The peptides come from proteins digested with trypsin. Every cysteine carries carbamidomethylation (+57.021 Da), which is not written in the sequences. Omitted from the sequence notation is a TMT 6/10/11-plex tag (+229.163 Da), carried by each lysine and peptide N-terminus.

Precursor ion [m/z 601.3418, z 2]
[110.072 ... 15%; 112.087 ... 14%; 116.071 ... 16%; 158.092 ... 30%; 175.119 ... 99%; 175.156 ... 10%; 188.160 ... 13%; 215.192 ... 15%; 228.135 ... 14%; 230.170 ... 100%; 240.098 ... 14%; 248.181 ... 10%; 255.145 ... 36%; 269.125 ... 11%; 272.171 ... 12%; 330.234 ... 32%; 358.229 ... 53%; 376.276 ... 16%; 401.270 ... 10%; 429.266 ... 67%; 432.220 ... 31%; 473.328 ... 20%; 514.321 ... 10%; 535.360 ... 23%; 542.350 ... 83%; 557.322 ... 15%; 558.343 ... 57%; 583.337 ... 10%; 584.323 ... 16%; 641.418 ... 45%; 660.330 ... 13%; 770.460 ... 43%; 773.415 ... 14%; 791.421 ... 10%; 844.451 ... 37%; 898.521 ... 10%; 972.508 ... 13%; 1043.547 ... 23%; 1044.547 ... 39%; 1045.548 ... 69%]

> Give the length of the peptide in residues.
Peptide length = 8 residues.

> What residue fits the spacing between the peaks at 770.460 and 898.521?
The step is 128.061; glutamine (Q) has residue mass 128.059 and matches it.

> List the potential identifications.
QAIVEQER
Posterior probability: 0.99

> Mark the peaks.
tag ion 230.170, y(1) 175.119, b(3) 542.350, b(2) 429.266, b(1) 358.229, b(4) 641.418, b(5) 770.460, y(7) 844.451, a(1) 330.234, y(3) 432.220, y(1)-NH3 158.092, y(6) 773.415, imm R-NH3 112.087, y(5) 660.330, a(2) 401.270, b(6) 898.521

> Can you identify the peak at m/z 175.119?
Assignment for m/z 175.119: y(1), i.e. the last residue (R), charge 1+.

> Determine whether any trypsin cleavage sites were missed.
There are none.

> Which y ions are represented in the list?
y1, y3, y5, y6 and y7.